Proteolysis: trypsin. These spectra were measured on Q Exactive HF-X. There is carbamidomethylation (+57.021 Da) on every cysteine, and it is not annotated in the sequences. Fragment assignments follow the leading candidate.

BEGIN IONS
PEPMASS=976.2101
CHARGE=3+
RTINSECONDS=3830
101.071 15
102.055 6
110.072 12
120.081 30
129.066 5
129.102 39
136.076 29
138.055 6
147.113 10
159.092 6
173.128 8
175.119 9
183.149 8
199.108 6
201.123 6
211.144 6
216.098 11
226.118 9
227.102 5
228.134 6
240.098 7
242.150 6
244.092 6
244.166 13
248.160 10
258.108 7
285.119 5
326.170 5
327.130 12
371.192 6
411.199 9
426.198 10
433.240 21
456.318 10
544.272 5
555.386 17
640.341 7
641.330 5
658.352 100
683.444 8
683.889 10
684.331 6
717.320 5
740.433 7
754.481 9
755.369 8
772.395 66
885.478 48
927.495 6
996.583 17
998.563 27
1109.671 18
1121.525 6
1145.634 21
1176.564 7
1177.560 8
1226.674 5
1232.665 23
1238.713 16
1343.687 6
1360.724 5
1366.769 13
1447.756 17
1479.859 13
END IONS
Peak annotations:
* 147.113 = y1
* 248.160 = y2
* 433.240 = y4
* 658.352 = y6
* 772.395 = y7
* 885.478 = y8
* 998.563 = y9
* 1145.634 = y10
* 1232.665 = y11
* 1360.724 = y12
* 1447.756 = y13
* 456.318 = b4
* 555.386 = b5
* 683.444 = b6
* 754.481 = b7
* 996.583 = b10
* 1109.671 = b11
* 1238.713 = b12
* 1366.769 = b13
* 683.889 = b13++
* 1479.859 = b14
* 740.433 = b14++
* 129.102 = y1-H2O
* 544.272 = y5-NH3
* 640.341 = y6-H2O
* 641.330 = y6-NH3
* 755.369 = y7-NH3
* 1343.687 = y12-NH3
* 129.066 = int AG
* 173.128 = int IS-CO
* 201.123 = int IS
* 216.098 = int SQ
* 226.118 = int PQ
* 228.134 = int VQ
* 240.098 = int EQ-H2O
* 242.150 = int QI
* 258.108 = int EQ
* 371.192 = int QIE
* 411.199 = int PQGQ
* 101.071 = immonium Q
* 102.055 = immonium E
* 120.081 = immonium F
Leading candidate: KTLLVQAGGQIEQISQSFLLNPQGQTK - 99%
PTMs: none
Formula: C129H216N36O41
Calculated monoisotopic mass: 2925.5924 Da
Matched intensity: 79%
Bond coverage: 19 of 26